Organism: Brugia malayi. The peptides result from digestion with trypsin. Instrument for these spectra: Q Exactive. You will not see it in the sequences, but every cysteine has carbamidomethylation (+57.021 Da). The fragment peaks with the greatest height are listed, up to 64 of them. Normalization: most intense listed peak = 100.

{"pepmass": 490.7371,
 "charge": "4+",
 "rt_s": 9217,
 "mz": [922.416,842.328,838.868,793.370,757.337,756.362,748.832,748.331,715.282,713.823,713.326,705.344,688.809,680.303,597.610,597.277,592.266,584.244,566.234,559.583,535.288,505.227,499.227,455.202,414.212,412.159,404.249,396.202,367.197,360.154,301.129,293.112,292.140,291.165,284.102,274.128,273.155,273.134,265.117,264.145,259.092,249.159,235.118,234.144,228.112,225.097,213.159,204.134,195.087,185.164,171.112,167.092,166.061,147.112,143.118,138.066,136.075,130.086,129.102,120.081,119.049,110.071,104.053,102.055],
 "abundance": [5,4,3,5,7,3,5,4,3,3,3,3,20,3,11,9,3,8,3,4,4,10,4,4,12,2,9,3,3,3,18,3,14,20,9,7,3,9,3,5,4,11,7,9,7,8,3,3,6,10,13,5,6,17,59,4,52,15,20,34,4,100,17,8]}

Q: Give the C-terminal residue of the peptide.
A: Lysine (K)

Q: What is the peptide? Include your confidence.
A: AVIYHPGHYEEEMIGSK
Confidence in the match: very strong, 99%

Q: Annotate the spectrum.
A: y1 at 147.112, y2 at 234.144, y3 at 291.165, y4 at 404.249, y5 at 535.288, y7 at 793.370, y8 at 922.416, y12^2 at 688.809, y13^2 at 757.337, y13^3 at 505.227, y14^2 at 838.868, y14^3 at 559.583, y15^3 at 597.277, b2 at 171.112, b12^2 at 713.326, y1-H2O at 129.102, y1-NH3 at 130.086, y3-H2O at 273.155, y13-H2O^2 at 748.331, y13-NH3^2 at 748.832, a2 at 143.118, internal GH-CO at 167.092, internal VI-CO at 185.164, internal GH at 195.087, internal VI at 213.159, internal HP at 235.118, internal EE at 259.092, internal YE-CO at 265.117, internal YH-CO at 273.134, internal HPG at 292.140, internal YE at 293.112, internal YH at 301.129, internal IYH at 414.212, internal YHPG at 455.202, internal PGHYE at 584.244, imm. E at 102.055, imm. M at 104.053, imm. H at 110.071, imm. Y at 136.075, y15^3 13C at 597.610, b12^2 13C at 713.823

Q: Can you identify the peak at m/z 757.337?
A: m/z 757.337 is labelled y13^2, which refers to the last 13 residues (HPGHYEEEMIGSK), charge 2+.

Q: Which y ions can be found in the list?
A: y1, y2, y3, y4, y5, y7, y8, y12, y13, y14 and y15.

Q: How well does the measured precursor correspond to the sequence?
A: Calculated m/z: 490.7372; error: -0.2 ppm.

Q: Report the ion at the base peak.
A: The peak at m/z 110.071 is the ion imm. H, which here means the immonium ion of histidine.